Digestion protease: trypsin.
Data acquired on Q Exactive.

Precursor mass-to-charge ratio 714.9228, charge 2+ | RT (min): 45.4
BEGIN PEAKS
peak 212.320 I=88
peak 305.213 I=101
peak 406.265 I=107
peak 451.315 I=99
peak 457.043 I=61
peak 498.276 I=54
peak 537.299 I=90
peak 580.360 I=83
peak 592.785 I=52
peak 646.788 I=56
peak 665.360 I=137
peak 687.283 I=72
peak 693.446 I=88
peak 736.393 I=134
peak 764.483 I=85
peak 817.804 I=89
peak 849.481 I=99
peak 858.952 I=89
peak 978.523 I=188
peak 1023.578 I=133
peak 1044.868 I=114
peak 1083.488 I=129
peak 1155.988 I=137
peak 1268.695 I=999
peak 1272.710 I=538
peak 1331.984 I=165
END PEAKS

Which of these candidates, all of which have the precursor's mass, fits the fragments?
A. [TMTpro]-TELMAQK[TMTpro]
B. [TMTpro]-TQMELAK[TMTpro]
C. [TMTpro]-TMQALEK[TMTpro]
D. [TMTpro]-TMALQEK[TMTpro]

Candidate C: [TMTpro]-TMQALEK[TMTpro]. Matched b and y fragment ions: 4 for A, 6 for B, 11 for C and 7 for D.

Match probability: 99%
Peak labels:
451.32 → y1
580.36 → y2
693.45 → y3
764.48 → y4
1023.58 → y6
406.27 → b1
537.30 → b2
665.36 → b3
736.39 → b4
849.48 → b5
978.52 → b6
305.21 → intact tag